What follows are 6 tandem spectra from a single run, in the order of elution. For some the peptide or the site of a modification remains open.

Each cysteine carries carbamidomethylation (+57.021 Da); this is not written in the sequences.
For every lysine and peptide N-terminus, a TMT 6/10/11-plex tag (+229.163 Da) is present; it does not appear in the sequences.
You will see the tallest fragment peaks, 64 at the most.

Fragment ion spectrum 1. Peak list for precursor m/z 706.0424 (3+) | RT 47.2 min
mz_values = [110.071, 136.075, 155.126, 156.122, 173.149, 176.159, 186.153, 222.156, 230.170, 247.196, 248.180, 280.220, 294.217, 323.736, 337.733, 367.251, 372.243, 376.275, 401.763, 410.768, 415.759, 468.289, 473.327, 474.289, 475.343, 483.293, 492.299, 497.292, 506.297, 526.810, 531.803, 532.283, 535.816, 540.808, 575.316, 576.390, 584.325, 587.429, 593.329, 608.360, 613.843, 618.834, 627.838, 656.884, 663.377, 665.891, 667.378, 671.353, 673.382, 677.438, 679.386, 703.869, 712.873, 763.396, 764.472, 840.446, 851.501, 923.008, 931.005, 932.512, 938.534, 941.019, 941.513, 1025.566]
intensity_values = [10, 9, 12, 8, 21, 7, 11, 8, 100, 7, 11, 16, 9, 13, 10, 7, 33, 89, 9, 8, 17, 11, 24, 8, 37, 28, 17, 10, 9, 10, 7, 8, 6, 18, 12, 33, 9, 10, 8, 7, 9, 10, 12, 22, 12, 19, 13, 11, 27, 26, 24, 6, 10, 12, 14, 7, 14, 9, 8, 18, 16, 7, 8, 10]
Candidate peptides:
  KSS(+79.97)SYSSSSTTVK	90%
  KSSS(+79.97)YSSSSTTVK	5%
Chemical formula: C79[13C]12H154N18[15N]3O33P
Share of listed intensity explained: 51%
Species: Homo sapiens
Ions assigned (first sequence): 376.275 y1, 475.343 y2, 576.390 y3, 677.438 y4, 764.472 y5, 851.501 y6, 938.534 y7, 1025.566 y8, 587.429 b1, 294.217 b1^2, 337.733 b2^2, 372.243 b3-H3PO4^2, 415.759 b4-H3PO4^2, 497.292 b5-H3PO4^2, 540.808 b6-H3PO4^2, 584.325 b7-H3PO4^2, 627.838 b8-H3PO4^2, 671.353 b9-H3PO4^2, 673.382 parent-H3PO4^3, 136.075 imm Y, 230.170 whole tag

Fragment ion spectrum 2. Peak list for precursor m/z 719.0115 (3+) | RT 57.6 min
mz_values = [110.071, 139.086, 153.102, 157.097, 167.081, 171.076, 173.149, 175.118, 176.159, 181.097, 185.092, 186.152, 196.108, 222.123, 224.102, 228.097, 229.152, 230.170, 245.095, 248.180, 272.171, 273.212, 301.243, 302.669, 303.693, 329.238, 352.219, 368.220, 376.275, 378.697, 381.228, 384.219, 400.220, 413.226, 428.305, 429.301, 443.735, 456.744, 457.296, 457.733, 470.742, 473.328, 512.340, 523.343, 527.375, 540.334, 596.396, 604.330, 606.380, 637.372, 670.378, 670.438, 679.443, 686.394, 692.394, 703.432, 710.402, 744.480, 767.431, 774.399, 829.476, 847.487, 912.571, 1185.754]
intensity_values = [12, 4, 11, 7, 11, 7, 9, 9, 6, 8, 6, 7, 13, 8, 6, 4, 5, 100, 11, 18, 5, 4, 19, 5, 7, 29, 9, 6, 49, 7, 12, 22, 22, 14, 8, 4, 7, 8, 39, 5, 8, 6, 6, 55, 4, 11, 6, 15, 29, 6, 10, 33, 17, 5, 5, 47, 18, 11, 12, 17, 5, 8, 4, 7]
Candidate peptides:
  VQM(+15.99)TS(+79.97)PSSTGSPM(+15.99)FK	60%
  VQM(+15.99)T(+79.97)SPSSTGSPM(+15.99)FK	15%
  VQM(+15.99)TSPSSTGS(+79.97)PM(+15.99)FK	10%
  something unlisted	15%
Species: Homo sapiens
Ions assigned (first sequence): 376.275 y1, 523.343 y2, 670.378 y3, 767.431 y4, 384.219 y4^2, 329.238 b1, 457.296 b2, 604.330 b3, 606.380 y3-CH4SO, 703.432 y4-CH4SO, 352.219 y4-CH4SO^2, 847.487 y6-CH4SO, 540.334 b3-CH4SO, 774.399 b5-H3PO4, 301.243 a1, 429.301 a2, 230.170 whole tag

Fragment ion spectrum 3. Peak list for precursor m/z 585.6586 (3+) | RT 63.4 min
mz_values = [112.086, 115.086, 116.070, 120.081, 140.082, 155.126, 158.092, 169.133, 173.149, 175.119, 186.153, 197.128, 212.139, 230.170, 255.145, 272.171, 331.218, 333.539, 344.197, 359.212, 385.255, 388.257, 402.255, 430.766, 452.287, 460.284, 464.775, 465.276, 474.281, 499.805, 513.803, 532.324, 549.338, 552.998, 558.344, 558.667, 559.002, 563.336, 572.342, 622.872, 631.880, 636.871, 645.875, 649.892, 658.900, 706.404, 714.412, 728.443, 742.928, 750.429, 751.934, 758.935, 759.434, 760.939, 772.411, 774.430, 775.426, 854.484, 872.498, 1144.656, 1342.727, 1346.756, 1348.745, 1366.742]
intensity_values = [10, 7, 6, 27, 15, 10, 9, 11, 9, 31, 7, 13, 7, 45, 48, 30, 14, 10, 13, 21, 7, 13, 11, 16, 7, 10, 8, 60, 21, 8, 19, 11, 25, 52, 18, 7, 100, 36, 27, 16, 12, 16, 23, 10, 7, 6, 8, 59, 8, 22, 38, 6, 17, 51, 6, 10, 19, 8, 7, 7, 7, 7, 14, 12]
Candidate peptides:
  ESKGS(+79.97)PVFLPR	99%
Chemical formula: C71[13C]8H130N17[15N]2O23P
Share of listed intensity explained: 48%
Species: Homo sapiens
Ions assigned: 175.119 y1, 272.171 y2, 385.255 y3, 532.324 y4, 728.443 y6, 359.212 b1, 402.255 b3^2, 430.766 b4^2, 158.092 y1-NH3, 255.145 y2-NH3, 854.484 y8-H3PO4, 649.892 y10-H3PO4^2, 465.276 b5-H3PO4^2, 513.803 b6-H3PO4^2, 563.336 b7-H3PO4^2, 636.871 b8-H3PO4^2, 331.218 a1, 552.998 parent-H3PO4^3, 169.133 PV-CO internal, 197.128 PV internal, 344.197 PVF internal, 112.086 imm R-NH3, 120.081 imm F, 230.170 whole tag

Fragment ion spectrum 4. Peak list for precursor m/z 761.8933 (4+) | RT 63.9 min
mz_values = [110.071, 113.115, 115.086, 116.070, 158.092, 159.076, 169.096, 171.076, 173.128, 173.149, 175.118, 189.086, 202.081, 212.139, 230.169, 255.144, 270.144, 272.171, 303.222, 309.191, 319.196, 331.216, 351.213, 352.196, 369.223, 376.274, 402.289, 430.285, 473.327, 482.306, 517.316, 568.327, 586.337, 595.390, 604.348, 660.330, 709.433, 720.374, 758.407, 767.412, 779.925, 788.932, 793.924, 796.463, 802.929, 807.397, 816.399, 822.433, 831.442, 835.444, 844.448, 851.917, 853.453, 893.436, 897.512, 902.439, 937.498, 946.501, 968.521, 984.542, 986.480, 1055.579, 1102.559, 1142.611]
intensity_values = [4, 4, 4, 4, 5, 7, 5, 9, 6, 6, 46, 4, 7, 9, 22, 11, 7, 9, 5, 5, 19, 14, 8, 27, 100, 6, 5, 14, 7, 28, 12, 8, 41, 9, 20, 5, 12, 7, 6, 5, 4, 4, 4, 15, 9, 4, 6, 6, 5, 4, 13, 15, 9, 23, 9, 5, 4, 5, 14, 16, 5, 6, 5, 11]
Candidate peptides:
  TVSSPPTS(+79.97)PRPGSAATVSASTSNIIPPR	75%
  TVSSPPT(+79.97)SPRPGSAATVSASTSNIIPPR	15%
Species: Homo sapiens
Ions assigned (first sequence): 175.118 y1, 272.171 y2, 369.223 y3, 482.306 y4, 595.390 y5, 709.433 y6, 796.463 y7, 897.512 y8, 984.542 y9, 1055.579 y10, 1142.611 y11, 331.216 b1, 430.285 b2, 517.316 b3, 604.348 b4, 660.330 b10^2, 816.399 b14^2, 851.917 b15^2, 902.439 b16^2, 158.092 y1-NH3, 255.144 y2-NH3, 351.213 y3-H2O, 352.196 y3-NH3, 586.337 b4-H2O, 968.521 b8-H3PO4, 767.412 b14-H3PO4^2, 807.397 b14-H2O^2, 802.929 b15-H3PO4^2, 853.453 b16-H3PO4^2, 893.436 b16-H2O^2, 946.501 b18-H3PO4^2, 986.480 b18-H2O^2, 303.222 a1, 402.289 a2, 159.076 SA internal, 171.076 ST-H2O internal, 189.086 ST internal, 202.081 SN internal, 230.169 whole tag

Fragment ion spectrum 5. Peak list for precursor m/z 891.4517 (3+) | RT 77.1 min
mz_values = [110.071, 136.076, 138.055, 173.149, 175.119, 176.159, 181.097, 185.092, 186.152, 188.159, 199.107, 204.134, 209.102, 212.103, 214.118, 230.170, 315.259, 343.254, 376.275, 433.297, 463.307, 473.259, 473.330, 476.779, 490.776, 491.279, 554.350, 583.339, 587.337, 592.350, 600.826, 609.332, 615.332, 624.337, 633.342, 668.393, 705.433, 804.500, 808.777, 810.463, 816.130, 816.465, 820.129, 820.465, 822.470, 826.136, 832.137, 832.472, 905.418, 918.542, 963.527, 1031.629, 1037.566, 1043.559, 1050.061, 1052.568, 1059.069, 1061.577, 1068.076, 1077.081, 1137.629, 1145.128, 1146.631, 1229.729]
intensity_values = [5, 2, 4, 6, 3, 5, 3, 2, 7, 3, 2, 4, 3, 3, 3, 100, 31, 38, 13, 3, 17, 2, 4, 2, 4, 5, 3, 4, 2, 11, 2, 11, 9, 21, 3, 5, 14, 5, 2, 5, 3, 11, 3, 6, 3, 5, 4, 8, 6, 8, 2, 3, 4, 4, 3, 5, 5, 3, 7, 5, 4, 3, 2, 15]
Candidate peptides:
  LPNNSS(+79.97)RPST(+79.97)PTINVLESK	35%
  LPNNS(+79.97)SRPST(+79.97)PTINVLESK	35%
  LPNNSS(+79.97)RPS(+79.97)TPTINVLESK	10%
  LPNNS(+79.97)SRPS(+79.97)TPTINVLESK	5%
  something unlisted	15%
Species: Homo sapiens
Ions assigned (first sequence): 376.275 y1, 463.307 y2, 592.350 y3, 705.433 y4, 804.500 y5, 918.542 y6, 1031.629 y7, 1229.729 y9, 343.254 b1, 554.350 b3, 668.393 b4, 490.776 b7-H3PO4^2, 315.259 a1, 230.170 whole tag

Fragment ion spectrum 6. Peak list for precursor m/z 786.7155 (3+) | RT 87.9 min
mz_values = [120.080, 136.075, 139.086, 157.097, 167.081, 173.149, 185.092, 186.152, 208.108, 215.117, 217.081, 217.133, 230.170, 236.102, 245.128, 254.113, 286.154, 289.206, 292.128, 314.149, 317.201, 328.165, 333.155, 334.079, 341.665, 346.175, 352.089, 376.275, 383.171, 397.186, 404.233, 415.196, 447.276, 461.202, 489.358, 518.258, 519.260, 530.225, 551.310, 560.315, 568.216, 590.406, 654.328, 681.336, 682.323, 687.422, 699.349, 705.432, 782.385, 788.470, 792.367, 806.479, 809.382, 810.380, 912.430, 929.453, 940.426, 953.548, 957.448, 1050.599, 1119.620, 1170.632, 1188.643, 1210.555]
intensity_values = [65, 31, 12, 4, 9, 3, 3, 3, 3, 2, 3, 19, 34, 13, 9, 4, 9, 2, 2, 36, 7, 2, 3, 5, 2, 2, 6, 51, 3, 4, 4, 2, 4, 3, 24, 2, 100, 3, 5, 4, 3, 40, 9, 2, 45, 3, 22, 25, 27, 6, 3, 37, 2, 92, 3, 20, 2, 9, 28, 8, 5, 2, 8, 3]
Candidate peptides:
  SSDYQFPSS(+79.97)PFTDTLK	95%
Chemical formula: C98[13C]8H159N20[15N]2O36P
Share of listed intensity explained: 83%
Species: Homo sapiens
Ions assigned: 376.275 y1, 489.358 y2, 590.406 y3, 705.432 y4, 806.479 y5, 953.548 y6, 1050.599 y7, 317.201 b1, 404.233 b2, 519.260 b3, 682.323 b4, 810.380 b5, 957.448 b6, 687.422 y4-H2O, 788.470 y5-H2O, 1119.620 y8-H3PO4, 560.315 y8-H3PO4^2, 792.367 b5-H2O, 940.426 b6-NH3, 1210.555 b9-H3PO4, 289.206 a1, 654.328 a4, 782.385 a5, 929.453 a6, 157.097 PS-CO internal, 167.081 PS-H2O internal, 185.092 PS internal, 217.081 TD internal, 217.133 FP-CO internal, 245.128 FP internal, 292.128 YQ internal, 328.165 PFT-H2O internal, 334.079 PSS(+79.97)-H2O internal, 346.175 PFT internal, 352.089 PSS(+79.97) internal, 461.202 PFTD internal, 120.080 imm F, 136.075 imm Y, 230.170 whole tag

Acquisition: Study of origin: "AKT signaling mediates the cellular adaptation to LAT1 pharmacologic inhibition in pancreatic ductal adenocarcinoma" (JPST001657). The sample was prepared from Homo sapiens. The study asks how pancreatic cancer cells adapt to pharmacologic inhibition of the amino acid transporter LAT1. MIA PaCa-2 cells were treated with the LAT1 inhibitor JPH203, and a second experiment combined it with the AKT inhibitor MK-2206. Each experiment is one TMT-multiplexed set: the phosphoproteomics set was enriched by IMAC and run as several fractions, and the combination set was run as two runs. Proteins were proteolysed with trypsin. Source instrument: Q Exactive.